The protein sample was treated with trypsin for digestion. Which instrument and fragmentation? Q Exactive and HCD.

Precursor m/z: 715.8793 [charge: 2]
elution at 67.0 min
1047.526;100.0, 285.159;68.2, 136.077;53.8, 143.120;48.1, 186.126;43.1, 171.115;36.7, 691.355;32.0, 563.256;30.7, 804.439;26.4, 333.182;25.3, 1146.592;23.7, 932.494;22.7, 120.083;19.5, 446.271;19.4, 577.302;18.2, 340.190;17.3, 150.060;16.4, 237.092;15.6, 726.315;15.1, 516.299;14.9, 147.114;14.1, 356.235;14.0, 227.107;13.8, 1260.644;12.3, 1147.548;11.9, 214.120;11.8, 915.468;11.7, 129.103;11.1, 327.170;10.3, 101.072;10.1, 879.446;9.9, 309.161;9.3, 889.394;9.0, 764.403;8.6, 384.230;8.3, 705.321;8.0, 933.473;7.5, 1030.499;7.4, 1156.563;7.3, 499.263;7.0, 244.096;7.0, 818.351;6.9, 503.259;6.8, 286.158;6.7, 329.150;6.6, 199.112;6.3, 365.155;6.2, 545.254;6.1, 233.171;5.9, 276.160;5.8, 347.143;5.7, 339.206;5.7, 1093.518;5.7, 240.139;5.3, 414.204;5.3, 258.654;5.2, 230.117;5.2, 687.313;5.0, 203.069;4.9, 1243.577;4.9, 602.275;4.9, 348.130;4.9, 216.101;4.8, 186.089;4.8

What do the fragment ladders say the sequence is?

Converting the precursor at m/z 715.8793 (2+) to neutral mass gives 1429.744 Da.

Reading the y ions from the C-terminus, with water plus a proton (19.018) as the start:
y1 147.114: +128.096 = K
y2 276.160: +129.046 = E
y3 333.182: +57.022 = G
y4 446.271: +113.089 = L/I
y5 577.302: +131.031 = M
y6 691.355: +114.053 = N
y7 804.439: +113.084 = L/I
y8 932.494: +128.055 = Q
y9 1047.526: +115.032 = D
y10 1146.592: +99.066 = V
y11 1260.644: +114.052 = N
Gap between the last y ion and the whole peptide (MH+): 170.11 = possibly A + V, or G + L/I

The b series is read from the N-terminus and starts from a proton (1.007):
b2 171.115: +170.108 = possibly A + V, or G + L/I
b3 285.159: +114.044 = N
b4 384.230: +99.071 = V
b5 499.263: +115.033 = D

What the steps support is [gap 170.108]NVDQLNMLGEK; they leave the rest open. L is written for L/I.

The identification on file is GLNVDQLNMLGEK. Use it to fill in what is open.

The gap of 170.108 is GL, calculated 170.106.
Peptide mass: 1429.724 Da (calculated).

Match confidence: almost certain
Assignments: 147.114 y_1, 276.160 y_2, 333.182 y_3, 446.271 y_4, 577.302 y_5, 691.355 y_6, 804.439 y_7, 932.494 y_8, 1047.526 y_9, 1146.592 y_10, 1260.644 y_11, 171.115 b_2, 285.159 b_3, 384.230 b_4, 499.263 b_5, 129.103 y_1-H2O, 915.468 y_8-NH3, 1030.499 y_9-NH3, 143.120 a_2, 356.235 a_4, 186.126 int(NV-CO), 214.120 int(NV), 216.101 int(DQ-CO), 244.096 int(DQ), 329.150 int(NVD), 101.072 immonium Q